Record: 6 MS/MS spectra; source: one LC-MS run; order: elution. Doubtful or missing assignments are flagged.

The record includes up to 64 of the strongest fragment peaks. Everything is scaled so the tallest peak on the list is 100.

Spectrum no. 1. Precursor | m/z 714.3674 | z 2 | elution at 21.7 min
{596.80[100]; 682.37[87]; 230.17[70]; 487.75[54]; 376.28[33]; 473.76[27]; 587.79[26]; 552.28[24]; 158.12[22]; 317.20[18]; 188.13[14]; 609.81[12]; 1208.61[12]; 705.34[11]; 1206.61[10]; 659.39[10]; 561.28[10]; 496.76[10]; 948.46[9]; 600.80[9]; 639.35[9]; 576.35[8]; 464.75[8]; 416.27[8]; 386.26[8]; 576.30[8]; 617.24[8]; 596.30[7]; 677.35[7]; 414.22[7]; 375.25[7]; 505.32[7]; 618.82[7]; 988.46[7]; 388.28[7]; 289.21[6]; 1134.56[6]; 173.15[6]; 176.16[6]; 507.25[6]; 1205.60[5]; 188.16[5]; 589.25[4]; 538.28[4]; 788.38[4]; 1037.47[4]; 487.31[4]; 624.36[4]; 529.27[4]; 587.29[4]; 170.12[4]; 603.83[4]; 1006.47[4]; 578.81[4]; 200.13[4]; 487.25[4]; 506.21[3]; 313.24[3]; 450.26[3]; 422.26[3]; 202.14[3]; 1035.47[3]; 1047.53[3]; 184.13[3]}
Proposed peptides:
1. [TMT6plex]-SVC[Carbamidomethyl]EM[Oxidation]AEK[TMT6plex] - 0.90
Modifications: a TMT 6/10/11-plex tag on the N-terminus, carbamidomethylation on C3, oxidation on M5 and a TMT 6/10/11-plex tag on K8
Elemental formula: C53[13C]8H104N12[15N]2O20S2
Peaks accounted for:
| m/z | ion |
|---|---|
| 376.28 | y1 |
| 505.32 | y2 |
| 576.35 | y3 |
| 317.20 | b1 |
| 416.27 | b2 |
| 576.30 | b3 |
| 705.34 | b4 |
| 487.31 | y2-H2O |
| 659.39 | y4-CH4SO |
| 948.46 | y6-CH4SO |
| 1047.53 | y7-CH4SO |
| 788.38 | b5-CH4SO |
| 988.46 | b7-CH4SO |
| 289.21 | a1 |
| 388.28 | a2 |
| 677.35 | a4 |
| 682.37 | precursor-CH4SO++ |
| 230.17 | intact tag |

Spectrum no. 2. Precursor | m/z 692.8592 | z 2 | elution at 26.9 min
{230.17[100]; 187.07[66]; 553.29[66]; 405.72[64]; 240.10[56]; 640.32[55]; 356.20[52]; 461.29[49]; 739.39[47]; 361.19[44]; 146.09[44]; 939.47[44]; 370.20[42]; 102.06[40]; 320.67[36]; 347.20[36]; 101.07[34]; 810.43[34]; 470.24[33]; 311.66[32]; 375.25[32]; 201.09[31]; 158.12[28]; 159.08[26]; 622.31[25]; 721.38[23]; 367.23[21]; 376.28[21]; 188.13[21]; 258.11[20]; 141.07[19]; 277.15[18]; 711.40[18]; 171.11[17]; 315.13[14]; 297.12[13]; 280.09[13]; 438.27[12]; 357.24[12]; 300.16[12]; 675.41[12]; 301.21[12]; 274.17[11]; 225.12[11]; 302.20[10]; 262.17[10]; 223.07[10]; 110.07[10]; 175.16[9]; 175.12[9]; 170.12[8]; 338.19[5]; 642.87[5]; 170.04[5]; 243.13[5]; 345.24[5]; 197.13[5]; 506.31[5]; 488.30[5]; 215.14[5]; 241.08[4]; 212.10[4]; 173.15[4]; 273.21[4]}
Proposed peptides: none found

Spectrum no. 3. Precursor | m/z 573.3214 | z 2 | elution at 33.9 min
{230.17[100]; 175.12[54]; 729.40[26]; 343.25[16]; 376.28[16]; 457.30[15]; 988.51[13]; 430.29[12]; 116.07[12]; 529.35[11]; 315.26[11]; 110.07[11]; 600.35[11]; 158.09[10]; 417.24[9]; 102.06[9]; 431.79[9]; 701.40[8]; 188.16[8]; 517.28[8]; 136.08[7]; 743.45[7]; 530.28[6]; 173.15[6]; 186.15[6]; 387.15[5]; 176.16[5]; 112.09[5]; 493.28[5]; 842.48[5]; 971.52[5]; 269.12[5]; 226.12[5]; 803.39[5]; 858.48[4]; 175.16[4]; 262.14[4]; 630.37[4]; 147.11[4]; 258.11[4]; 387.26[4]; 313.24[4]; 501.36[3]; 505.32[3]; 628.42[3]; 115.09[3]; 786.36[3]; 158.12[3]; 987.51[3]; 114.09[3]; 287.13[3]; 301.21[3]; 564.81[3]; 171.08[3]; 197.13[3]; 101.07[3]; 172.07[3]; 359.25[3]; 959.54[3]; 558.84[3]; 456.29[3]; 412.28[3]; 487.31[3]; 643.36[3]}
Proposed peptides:
1. [TMT6plex]-LQEELER - 0.50
2. anything else - 0.50
Peaks accounted for:
| m/z | ion |
|---|---|
| 175.12 | y1 |
| 417.24 | y3 |
| 803.39 | y6 |
| 343.25 | b1 |
| 600.35 | b3 |
| 729.40 | b4 |
| 842.48 | b5 |
| 971.52 | b6 |
| 158.09 | y1-NH3 |
| 287.13 | y2-NH3 |
| 786.36 | y6-NH3 |
| 315.26 | a1 |
| 701.40 | a4 |
| 564.81 | precursor-NH3++ |
| 387.15 | internal QEE |
| 101.07 | imm(Q) |
| 102.06 | imm(E) |
| 112.09 | imm(R-NH3) |
| 230.17 | intact tag |

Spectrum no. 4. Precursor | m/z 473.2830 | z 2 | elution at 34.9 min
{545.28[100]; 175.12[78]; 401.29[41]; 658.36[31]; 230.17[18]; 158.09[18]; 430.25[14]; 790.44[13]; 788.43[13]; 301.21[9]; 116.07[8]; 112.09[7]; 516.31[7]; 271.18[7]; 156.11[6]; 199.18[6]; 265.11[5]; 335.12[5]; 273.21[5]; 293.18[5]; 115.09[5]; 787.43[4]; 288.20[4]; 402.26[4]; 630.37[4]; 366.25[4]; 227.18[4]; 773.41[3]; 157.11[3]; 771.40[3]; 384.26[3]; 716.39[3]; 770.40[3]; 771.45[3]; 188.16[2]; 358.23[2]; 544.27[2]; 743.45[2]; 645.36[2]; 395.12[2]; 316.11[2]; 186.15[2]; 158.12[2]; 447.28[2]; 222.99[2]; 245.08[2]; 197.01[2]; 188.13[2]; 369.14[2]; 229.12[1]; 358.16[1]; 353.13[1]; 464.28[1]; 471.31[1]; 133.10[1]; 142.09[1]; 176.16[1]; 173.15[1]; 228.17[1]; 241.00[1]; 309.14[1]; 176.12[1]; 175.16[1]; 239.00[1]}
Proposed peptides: unassigned

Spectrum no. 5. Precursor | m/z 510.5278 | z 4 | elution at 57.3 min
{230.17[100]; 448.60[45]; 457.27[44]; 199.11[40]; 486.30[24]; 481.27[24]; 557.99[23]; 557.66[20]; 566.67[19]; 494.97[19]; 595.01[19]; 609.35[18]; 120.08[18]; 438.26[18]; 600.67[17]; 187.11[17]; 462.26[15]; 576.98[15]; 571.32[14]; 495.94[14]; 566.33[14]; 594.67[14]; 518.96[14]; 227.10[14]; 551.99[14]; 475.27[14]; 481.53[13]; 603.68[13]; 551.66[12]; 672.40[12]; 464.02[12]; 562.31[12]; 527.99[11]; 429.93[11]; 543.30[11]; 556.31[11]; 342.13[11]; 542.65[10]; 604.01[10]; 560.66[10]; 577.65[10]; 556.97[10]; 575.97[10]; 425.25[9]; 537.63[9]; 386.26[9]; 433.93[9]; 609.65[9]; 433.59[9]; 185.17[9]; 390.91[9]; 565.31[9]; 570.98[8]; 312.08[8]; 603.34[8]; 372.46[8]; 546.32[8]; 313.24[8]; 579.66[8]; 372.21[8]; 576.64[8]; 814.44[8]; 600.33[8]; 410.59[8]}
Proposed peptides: unassigned

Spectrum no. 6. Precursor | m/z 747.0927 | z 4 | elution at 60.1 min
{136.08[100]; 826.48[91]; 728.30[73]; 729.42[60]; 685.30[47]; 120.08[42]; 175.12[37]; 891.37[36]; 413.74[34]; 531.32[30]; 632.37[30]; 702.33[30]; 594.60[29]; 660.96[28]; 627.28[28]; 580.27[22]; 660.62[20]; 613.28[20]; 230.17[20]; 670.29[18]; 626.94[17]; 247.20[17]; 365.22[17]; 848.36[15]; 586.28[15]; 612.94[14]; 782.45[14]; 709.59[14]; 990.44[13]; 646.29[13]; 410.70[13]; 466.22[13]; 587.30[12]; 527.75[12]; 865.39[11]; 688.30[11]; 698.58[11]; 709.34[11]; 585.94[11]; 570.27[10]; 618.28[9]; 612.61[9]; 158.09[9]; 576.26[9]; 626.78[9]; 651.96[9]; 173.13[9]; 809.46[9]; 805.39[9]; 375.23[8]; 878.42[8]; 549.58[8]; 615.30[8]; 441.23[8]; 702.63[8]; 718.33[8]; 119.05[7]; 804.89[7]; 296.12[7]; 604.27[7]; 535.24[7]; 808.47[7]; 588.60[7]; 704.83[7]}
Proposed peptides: none found

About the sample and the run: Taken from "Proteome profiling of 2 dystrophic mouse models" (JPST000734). The sample was taken from Mus musculus. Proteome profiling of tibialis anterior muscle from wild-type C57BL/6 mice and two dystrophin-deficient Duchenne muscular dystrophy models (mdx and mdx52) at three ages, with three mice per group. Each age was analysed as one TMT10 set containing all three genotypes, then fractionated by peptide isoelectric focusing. Cleavage enzyme: trypsin. Recorded with HCD fragmentation (instrument: Q Exactive).